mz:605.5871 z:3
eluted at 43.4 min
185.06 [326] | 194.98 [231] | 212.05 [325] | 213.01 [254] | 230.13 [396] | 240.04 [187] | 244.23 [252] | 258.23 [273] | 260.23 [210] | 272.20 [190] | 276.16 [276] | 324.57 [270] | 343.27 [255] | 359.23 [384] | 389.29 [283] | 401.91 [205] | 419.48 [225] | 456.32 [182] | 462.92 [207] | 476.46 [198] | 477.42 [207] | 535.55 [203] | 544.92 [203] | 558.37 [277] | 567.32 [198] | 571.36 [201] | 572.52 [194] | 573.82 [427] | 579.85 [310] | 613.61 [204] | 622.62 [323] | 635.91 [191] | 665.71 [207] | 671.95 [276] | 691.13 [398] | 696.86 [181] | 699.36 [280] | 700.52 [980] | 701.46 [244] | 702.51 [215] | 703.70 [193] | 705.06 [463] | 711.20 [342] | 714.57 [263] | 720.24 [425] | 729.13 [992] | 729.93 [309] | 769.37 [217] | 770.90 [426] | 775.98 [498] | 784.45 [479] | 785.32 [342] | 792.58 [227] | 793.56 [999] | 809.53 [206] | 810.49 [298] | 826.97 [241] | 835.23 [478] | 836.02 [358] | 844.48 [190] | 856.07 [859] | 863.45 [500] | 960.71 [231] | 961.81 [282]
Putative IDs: {"DNENVVNEYSSHLEK with a calcium ion in place of two protons (+37.947 Da); the site is not settled": "probable"}
Observed mass: 1813.739 Da
Fragment ions:
185.06 [326] unknown | 194.98 [231] unknown | 212.05 [325] unknown | 213.01 [254] unknown | 230.13 [396] b2 | 240.04 [187] unknown | 244.23 [252] unknown | 258.23 [273] y2-H2O | 260.23 [210] unknown | 272.20 [190] unknown | 276.16 [276] y2 | 324.57 [270] unknown | 343.27 [255] unknown | 359.23 [384] b3 | 389.29 [283] y3 | 401.91 [205] unknown | 419.48 [225] unknown | 456.32 [182] unknown | 462.92 [207] unknown | 476.46 [198] unknown | 477.42 [207] unknown | 535.55 [203] unknown | 544.92 [203] unknown | 558.37 [277] b9++ | 567.32 [198] unknown | 571.36 [201] unknown | 572.52 [194] unknown | 573.82 [427] unknown | 579.85 [310] unknown | 613.61 [204] unknown | 622.62 [323] y10++ | 635.91 [191] unknown | 665.71 [207] unknown | 671.95 [276] y11++ | 691.13 [398] unknown | 696.86 [181] unknown | 699.36 [280] unknown | 700.52 [980] y6 | 701.46 [244] y6 iso1 | 702.51 [215] unknown | 703.70 [193] unknown | 705.06 [463] unknown | 711.20 [342] unknown | 714.57 [263] unknown | 720.24 [425] unknown | 729.13 [992] y12++ | 729.93 [309] unknown | 769.37 [217] unknown | 770.90 [426] unknown | 775.98 [498] unknown | 784.45 [479] unknown | 785.32 [342] unknown | 792.58 [227] unknown | 793.56 [999] y13++ | 809.53 [206] unknown | 810.49 [298] unknown | 826.97 [241] unknown | 835.23 [478] b14++ | 836.02 [358] unknown | 844.48 [190] unknown | 856.07 [859] unknown | 863.45 [500] y7 | 960.71 [231] unknown | 961.81 [282] unknown

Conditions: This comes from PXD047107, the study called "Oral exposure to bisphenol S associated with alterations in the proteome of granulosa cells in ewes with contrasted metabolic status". The sample is from Ovis aries. enzyme=trypsin. Source instrument: LTQ Orbitrap Velos. MS2 resolution: low (0.5 m/z tolerance).